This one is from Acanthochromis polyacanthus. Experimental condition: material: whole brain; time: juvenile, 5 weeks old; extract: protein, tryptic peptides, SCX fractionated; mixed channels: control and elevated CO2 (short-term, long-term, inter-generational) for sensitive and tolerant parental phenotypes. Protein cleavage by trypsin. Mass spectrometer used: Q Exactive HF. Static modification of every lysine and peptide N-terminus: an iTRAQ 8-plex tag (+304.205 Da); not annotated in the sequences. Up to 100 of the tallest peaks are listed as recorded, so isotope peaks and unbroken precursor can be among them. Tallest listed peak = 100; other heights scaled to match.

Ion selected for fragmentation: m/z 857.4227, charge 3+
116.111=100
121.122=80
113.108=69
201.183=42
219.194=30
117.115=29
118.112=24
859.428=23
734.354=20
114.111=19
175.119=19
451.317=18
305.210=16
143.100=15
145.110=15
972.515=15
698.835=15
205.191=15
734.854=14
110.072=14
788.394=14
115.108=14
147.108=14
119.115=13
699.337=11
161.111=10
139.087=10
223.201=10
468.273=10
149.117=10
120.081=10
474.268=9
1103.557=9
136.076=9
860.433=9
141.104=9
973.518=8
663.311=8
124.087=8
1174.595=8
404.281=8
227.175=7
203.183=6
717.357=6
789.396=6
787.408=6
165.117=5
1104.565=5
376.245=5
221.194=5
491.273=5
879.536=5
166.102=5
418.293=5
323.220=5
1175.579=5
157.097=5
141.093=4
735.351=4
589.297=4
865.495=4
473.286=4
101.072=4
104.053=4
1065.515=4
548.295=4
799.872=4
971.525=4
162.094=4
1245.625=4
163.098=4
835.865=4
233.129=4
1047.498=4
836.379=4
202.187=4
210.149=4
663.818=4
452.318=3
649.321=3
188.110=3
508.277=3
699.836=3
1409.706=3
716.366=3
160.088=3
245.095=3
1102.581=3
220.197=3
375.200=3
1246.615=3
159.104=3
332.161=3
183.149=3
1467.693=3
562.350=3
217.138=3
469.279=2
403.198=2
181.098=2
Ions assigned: {"175.119": "y1+ +R", "375.200": "y3+ +AQ(deam)", "474.268": "y4+ +V", "589.297": "y5+ +D", "717.357": "y6+ +Q", "788.394": "y7+ +A", "859.428": "y8+ +A", "972.515": "y9+ +L", "1103.557": "y10+ +M", "1174.595": "y11+ +A", "1245.625": "y12+ +A", "376.245": "b1+ +A", "491.273": "b2+ +D", "1065.515": "b7+", "663.311": "b9++ +PY", "698.835": "b10++ +A", "1467.693": "b11+ +A", "734.354": "b11++", "799.872": "b12++ +M", "1047.498": "b7-H2O+", "332.161": "PYA internal", "403.198": "PYAA internal", "101.072": "Imm-Q", "104.053": "Imm-M", "136.076": "Imm-Y", "305.210": "tag ion", "113.108": "reporter", "114.111": "reporter", "115.108": "reporter", "116.111": "reporter", "117.115": "reporter", "118.112": "reporter", "119.115": "reporter", "121.122": "reporter", "663.818": "b9++ iso1", "699.337": "b10++ iso1", "699.836": "b10++ iso2", "734.854": "b11++ iso1", "735.351": "b11++ iso2", "789.396": "y7+ iso1", "860.433": "y8+ iso1", "973.518": "y9+ iso1", "1104.565": "y10+ iso1"}
Candidate peptides:
#1 ADRDESSPYAAMLAAQDVAQ(deam)R: 95%
Monoisotopic mass: 2569.2385 Da; Precursor error: +3.0 ppm; Explained intensity: 61%; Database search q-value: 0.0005; From protein: Small ribosomal subunit protein uS11 (A0A3Q1HYF2); Organism: Acanthochromis polyacanthus; Neutral mass: 2569.246 Da